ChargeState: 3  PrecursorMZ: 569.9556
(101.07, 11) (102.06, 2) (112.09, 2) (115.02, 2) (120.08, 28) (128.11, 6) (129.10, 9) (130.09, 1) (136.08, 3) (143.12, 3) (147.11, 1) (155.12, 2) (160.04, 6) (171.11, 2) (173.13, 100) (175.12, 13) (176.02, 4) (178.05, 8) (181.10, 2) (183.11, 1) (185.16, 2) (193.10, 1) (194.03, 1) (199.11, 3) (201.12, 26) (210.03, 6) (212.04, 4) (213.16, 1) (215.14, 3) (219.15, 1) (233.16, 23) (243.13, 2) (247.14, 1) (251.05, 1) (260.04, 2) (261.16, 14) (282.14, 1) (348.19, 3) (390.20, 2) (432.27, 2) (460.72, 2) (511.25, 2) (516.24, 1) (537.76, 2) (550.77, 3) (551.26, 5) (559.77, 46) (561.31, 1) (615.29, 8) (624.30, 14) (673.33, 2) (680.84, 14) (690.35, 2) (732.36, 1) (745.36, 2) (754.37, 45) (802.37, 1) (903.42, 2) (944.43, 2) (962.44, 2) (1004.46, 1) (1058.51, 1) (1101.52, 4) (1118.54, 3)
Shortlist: {"TVFLEPTTEEETRR": "99%"}
Formula: C73H118N20O27; Calculated monoisotopic mass: 1706.8475 Da; Precursor mass error: -1.5 ppm; Intensity explained: 82%; Bond coverage: 10 of 13; Precursor neutral mass: 1706.845 Da; Specificity: one end was not made by the enzyme
Peak identities:
175.12 y1
432.27 y3
561.31 y4
690.35 y5
460.72 y7++
511.25 y8++
1118.54 y9
559.77 y9++
624.30 y10++
680.84 y11++
754.37 y12++
201.12 b2
348.19 b3
673.33 y5-NH3
802.37 y6-NH3
903.42 y7-NH3
1004.46 y8-NH3
1101.52 y9-NH3
550.77 y9-H2O++
551.26 y9-NH3++
615.29 y10-H2O++
745.36 y12-H2O++
183.11 b2-H2O
173.13 a2
171.11 int. PT-CO
181.10 int. PT-H2O
199.11 int. PT
215.14 int. LE-CO
219.15 int. VF-CO
233.16 int. FL-CO
243.13 int. LE
247.14 int. VF
261.16 int. FL
390.20 int. FLE
516.24 int. EETR
102.06 immonium E
112.09 immonium R-NH3
120.08 immonium F

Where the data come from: The sample comes from Macrostomum lignano. Sample details: strain: DV1; material: adhesive footprints. The sample was digested using trypsin. Measured on Q Exactive (HCD).